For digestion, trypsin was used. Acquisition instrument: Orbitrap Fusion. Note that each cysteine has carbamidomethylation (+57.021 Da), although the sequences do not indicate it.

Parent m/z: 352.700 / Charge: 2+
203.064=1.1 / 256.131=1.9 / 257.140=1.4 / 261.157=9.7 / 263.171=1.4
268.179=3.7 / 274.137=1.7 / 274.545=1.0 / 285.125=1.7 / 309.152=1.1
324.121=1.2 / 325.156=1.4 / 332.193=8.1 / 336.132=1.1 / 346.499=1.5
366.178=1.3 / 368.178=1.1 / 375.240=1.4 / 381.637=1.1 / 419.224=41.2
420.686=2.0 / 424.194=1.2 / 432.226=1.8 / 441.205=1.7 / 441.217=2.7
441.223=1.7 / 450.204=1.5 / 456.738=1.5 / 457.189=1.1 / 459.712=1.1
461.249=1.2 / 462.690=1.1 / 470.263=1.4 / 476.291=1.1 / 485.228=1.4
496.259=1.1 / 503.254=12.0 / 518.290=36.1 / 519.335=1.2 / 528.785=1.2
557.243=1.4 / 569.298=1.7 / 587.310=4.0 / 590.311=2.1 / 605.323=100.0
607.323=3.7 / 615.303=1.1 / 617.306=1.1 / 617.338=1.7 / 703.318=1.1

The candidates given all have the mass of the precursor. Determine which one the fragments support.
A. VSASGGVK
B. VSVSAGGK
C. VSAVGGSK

The answer is B, VSVSAGGK. b and y ions with a match: 2 for A, 5 for B and 2 for C.

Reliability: 99%
Annotated peaks: 605.323 = y7, 419.224 = y5, 518.290 = y6, 261.157 = y3, 332.193 = y4, 587.310 = y7-H2O, 274.137 = internal-SVS